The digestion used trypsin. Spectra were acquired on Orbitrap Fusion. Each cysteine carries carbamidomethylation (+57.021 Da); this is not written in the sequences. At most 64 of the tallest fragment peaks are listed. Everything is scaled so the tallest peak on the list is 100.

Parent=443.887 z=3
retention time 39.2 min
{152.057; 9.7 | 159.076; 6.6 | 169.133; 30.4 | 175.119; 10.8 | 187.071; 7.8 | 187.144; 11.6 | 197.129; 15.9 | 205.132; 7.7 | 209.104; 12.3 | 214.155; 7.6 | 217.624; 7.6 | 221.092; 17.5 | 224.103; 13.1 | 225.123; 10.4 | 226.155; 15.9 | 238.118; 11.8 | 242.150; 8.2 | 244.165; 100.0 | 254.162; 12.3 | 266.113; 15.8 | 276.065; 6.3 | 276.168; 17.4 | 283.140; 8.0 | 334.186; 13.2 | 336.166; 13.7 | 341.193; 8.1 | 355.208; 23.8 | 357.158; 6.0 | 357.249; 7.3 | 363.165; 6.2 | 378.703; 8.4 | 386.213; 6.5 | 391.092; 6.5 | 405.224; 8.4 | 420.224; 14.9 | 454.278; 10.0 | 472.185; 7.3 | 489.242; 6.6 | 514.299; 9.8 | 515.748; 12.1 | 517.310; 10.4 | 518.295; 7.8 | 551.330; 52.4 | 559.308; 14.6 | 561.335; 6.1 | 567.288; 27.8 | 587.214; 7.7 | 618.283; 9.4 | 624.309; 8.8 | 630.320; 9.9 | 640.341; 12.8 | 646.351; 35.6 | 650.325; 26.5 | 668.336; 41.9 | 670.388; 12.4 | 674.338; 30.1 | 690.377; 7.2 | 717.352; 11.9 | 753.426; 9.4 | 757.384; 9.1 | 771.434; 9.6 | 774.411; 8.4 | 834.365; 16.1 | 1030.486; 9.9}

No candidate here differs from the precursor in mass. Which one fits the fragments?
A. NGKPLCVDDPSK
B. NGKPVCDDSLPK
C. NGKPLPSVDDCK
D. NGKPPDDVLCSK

B, sequence NGKPVCDDSLPK.

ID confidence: 99%
Annotation: y2 244.165; y3 357.249; y5 559.308; y6 674.338; y7 834.365; y9 1030.486; y9²⁺ 515.748; y2-H2O 226.155; b3-NH3 283.140; int. PVC 357.158; int. CDD 391.092; int. PVCD 472.185; int. PVCDD 587.214
Likely co-fragmented peptide: RPSPETIPVHAK/3 at m/z 444.59, with b2 254.162; b3 341.193; y3 355.208; y4 454.278; y5 551.330; b5 567.288; b6 668.336